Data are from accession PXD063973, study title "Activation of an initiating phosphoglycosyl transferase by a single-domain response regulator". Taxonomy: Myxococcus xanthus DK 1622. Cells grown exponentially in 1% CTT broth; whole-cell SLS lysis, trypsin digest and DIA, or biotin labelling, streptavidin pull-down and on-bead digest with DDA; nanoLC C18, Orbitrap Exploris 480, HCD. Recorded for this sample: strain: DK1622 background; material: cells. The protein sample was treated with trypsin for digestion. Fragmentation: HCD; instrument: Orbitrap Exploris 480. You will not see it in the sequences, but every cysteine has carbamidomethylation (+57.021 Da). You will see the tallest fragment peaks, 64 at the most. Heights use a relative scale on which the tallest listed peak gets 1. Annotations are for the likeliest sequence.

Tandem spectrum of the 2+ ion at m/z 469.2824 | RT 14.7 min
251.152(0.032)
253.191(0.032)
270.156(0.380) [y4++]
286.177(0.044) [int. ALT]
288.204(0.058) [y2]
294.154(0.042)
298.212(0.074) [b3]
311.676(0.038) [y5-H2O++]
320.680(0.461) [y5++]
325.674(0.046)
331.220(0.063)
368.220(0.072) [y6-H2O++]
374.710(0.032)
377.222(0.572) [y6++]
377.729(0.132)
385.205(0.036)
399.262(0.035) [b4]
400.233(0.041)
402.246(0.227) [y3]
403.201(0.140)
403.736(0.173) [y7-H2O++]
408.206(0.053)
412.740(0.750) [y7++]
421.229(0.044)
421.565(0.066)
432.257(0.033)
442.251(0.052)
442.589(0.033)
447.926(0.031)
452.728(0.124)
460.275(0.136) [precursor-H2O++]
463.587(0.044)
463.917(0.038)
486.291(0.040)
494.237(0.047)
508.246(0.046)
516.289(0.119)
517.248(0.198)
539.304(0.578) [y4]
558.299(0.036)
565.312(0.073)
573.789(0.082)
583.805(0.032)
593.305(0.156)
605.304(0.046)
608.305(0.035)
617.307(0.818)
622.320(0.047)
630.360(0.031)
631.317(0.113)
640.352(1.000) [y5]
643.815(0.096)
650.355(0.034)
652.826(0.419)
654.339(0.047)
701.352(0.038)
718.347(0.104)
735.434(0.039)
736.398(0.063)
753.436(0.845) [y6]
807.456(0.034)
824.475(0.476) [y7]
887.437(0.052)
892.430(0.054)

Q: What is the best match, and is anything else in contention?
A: IALTHNLR (confident)
Probable co-eluting peptide: GELHGVPSDINNR, 3+, precursor 469.90. Ions: b5 494.237, y4 516.289, b6 593.305, y5 631.317, y6 718.347